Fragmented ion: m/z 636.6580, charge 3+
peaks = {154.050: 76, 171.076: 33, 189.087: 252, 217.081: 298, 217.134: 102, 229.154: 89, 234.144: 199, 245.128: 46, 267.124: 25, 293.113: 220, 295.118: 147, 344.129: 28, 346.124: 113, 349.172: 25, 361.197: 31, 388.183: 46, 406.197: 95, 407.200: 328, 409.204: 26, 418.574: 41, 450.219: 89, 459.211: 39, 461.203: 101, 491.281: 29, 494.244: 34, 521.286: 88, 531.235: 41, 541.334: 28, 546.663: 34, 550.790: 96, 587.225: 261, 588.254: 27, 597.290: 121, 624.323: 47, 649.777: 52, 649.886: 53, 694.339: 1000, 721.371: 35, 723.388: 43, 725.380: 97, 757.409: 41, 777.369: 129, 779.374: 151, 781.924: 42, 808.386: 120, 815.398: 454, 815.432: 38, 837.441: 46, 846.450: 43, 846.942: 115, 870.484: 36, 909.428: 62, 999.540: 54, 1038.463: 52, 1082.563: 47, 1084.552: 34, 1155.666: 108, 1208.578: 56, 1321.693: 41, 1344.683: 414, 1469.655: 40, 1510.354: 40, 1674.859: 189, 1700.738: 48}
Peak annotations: 234.144 (y2), 349.172 (y3), 450.219 (y4), 597.290 (y5), 694.339 (y6), 808.386 (y7), 909.428 (y8), 1038.463 (y9), 1208.578 (y11), 725.380 (y13^2), 781.924 (y14^2), 846.450 (y15^2), 217.081 (b2), 346.124 (b3), 459.211 (b4), 757.409 (b7), 870.484 (b8), 999.540 (b9), 550.790 (b10^2), 1674.859 (y15-17), 837.441 (y15-18^2), 1082.563 (b10-18), 721.371 (b13-17^2), 189.087 (a2), 217.134 (internal PF-28), 245.128 (internal PF), 461.203 (internal PFTD)
Top candidate: SEELKLGLETNPFTDSK (99%)
Modified residues: none
Matched intensity: 49%
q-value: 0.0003
Protein: Microtubule-associated protein 1B-like (LOC113049537, A0A6P6K7B5)

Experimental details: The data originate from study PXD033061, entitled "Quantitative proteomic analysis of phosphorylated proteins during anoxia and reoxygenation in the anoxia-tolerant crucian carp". Taxon: Carassius carassius. Digestion of the proteins employed trypsin. The data come from Q Exactive.